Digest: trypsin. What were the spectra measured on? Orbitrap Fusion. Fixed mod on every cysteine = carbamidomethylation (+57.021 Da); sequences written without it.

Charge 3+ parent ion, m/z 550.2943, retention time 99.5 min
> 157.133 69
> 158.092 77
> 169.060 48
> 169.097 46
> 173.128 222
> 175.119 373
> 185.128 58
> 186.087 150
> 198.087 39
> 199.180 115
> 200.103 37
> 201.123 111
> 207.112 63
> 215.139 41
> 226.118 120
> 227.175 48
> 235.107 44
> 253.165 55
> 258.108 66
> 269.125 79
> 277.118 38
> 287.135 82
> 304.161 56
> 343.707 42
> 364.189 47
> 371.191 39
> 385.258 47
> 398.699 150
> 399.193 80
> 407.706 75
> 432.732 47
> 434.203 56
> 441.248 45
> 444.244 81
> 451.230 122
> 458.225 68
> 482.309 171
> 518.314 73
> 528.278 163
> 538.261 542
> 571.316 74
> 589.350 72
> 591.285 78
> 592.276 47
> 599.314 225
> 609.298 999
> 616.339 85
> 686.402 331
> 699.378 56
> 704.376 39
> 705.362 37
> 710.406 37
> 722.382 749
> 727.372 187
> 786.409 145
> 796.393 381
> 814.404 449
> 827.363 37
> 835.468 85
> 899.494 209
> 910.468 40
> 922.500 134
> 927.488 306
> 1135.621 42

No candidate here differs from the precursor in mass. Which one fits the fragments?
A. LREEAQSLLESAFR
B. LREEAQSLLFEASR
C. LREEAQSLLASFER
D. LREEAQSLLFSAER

Option C.

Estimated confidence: almost certain
Interpreted peaks: 175.119 (y1), 304.161 (y2), 451.230 (y3), 226.118 (y3²⁺), 538.261 (y4), 609.298 (y5), 722.382 (y6), 835.468 (y7), 922.500 (y8), 528.278 (b4), 599.314 (b5), 727.372 (b6), 364.189 (b6²⁺), 814.404 (b7), 407.706 (b7²⁺), 927.488 (b8), 158.092 (y1-NH3), 287.135 (y2-NH3), 434.203 (y3-NH3), 591.285 (y5-H2O), 592.276 (y5-NH3), 704.376 (y6-H2O), 705.362 (y6-NH3), 253.165 (b2-NH3), 796.393 (b7-H2O), 398.699 (b7-H2O²⁺), 399.193 (b7-NH3²⁺), 910.468 (b8-NH3), 571.316 (a5), 699.378 (a6), 786.409 (a7), 899.494 (a8), 157.133 (LA-CO internal), 185.128 (LA internal), 199.180 (LL-CO internal), 200.103 (AQ internal), 207.112 (SF-CO internal), 227.175 (LL internal), 235.107 (SF internal), 277.118 (FE internal)
Probable co-eluting peptide: SLQEIYTQPAMLVR [z=3] - 201.123 (b2), 458.225 (b4), 518.314 (y4), 589.350 (y5), 686.402 (y6)